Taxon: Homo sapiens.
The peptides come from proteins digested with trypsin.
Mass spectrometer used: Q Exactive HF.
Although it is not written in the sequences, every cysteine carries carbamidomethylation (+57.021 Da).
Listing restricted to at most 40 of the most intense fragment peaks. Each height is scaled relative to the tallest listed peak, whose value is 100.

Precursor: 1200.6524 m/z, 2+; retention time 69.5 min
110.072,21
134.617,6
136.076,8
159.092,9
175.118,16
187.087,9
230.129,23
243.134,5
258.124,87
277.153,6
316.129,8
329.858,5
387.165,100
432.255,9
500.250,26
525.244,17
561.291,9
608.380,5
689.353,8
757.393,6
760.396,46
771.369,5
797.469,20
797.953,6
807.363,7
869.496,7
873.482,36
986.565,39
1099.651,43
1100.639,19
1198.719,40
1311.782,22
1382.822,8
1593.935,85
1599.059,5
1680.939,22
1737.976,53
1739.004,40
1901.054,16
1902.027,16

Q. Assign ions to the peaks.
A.
- b3, 387.165
- b2, 258.124
- y14, 1593.935
- y16, 1737.976
- y6, 760.396
- y9, 1099.651
- y10, 1198.719
- y8, 986.565
- y7, 873.482
- b4, 500.250
- a2, 230.129
- y15, 1680.939
- y11, 1311.782
- y14²⁺, 797.469
- y17, 1901.054
- y1, 175.118
- y4, 561.291
- y3, 432.255
- imm W, 159.092
- imm Y, 136.076
- internal-WE, 316.129
- y5, 689.353
- y12, 1382.822
- b7, 807.363
- y16²⁺, 869.496
- internal-LY, 277.153
- internal-EL, 243.134
- internal-PNALVL, 608.380

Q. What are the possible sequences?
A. AWELYGSPNALVLLIAQEKER
How sure: confident